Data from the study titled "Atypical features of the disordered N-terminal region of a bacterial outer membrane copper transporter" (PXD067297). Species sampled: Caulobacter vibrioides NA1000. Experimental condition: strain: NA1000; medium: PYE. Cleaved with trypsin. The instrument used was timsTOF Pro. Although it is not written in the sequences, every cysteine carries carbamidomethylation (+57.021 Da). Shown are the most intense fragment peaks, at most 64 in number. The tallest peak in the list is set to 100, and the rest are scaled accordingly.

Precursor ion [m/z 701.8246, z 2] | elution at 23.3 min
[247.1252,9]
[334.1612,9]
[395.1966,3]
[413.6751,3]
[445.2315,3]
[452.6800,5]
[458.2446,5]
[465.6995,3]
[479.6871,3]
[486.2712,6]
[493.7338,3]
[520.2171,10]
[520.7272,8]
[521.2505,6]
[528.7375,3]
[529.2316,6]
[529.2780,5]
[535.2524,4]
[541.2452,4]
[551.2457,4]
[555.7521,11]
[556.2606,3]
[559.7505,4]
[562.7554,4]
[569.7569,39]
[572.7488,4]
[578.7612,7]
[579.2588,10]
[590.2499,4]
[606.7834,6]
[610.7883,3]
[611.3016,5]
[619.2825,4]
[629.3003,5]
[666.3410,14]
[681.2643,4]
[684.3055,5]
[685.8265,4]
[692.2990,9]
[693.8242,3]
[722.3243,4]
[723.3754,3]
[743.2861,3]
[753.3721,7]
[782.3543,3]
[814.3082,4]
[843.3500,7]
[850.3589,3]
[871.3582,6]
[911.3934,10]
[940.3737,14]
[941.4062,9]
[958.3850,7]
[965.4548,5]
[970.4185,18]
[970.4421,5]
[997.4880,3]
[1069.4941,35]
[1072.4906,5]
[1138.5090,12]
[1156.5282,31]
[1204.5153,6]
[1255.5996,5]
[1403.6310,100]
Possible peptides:
- VVQMAHSCGVSVE (prob. 99%)
Modifications: only the fixed ones | Explained intensity: 38% | Backbone bonds with an ion: 9 of 12 | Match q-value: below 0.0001 | From protein: Fructose-1,6-bisphosphate aldolase (CCNA_03360, A0A0H3CBD8) | Position in protein: 128-140 | Protein's organism: Caulobacter vibrioides | Observed mass: 1401.635 Da | Order not shown by the fragments: Q3-M4, C8-G9
Annotation: y2 247.1252, y3 334.1612, b4 458.2446, b5 529.2780, b10^2 535.2524, b11-H2O^2 569.7569, b11^2 578.7612, b12-H2O^2 619.2825, b6 666.3410, b7 753.3721, b9 970.4185, b10 1069.4941, b11-H2O 1138.5090, b11 1156.5282, y11 1204.5153, b12 1255.5996